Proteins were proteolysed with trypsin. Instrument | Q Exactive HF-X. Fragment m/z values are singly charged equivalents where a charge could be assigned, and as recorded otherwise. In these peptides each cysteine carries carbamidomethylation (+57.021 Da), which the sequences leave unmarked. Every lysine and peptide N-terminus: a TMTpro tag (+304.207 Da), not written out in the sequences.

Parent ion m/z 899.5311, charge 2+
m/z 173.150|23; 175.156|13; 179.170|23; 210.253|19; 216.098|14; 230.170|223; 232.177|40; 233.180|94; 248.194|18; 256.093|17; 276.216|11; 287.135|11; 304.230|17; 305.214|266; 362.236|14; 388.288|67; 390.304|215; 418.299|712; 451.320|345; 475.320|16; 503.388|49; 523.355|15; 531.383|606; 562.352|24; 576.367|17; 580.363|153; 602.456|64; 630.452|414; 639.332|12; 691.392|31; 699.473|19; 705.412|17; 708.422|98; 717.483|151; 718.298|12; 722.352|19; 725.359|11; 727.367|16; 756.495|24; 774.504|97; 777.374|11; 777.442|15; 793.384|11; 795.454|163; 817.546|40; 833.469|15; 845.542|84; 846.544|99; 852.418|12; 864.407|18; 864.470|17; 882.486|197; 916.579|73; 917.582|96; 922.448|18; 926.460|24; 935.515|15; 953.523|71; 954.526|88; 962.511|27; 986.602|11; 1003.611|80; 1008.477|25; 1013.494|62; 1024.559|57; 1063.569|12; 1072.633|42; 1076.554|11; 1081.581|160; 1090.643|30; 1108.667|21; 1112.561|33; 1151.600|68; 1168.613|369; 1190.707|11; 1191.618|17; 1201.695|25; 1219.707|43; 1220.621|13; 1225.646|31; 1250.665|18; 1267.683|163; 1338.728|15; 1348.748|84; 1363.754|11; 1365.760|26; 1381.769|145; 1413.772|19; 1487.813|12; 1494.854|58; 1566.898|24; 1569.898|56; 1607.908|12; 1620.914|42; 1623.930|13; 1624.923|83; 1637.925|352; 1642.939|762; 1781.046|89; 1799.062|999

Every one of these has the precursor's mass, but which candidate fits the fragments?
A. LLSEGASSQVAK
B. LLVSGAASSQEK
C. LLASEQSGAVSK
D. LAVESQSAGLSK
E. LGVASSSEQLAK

Answer: B
Per candidate, the matched b and y ions number 4 for A, 19 for B, 4 for C, 2 for D and 3 for E.

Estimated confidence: 99%
Fragment matches:
216.10,SQ internal
287.14,SGAA internal
305.21,intact tag
390.30,a1
418.30,b1
451.32,y1
503.39,a2
531.38,b2
562.35,y2-H2O
580.36,y2
602.46,a3
630.45,b3
691.39,y3-NH3
699.47,b4-H2O
708.42,y3
717.48,b4
756.50,b5-H2O
774.50,b5
777.44,y4-H2O
795.45,y4
817.55,a6
845.54,b6
864.47,y5-H2O
882.49,y5
916.58,b7
935.52,y6-H2O
953.52,y6
1003.61,b8
1024.56,y7
1063.57,y8-H2O
1072.63,b9-H2O
1081.58,y8
1090.64,b9
1168.61,y9
1250.67,y10-NH3
1267.68,y10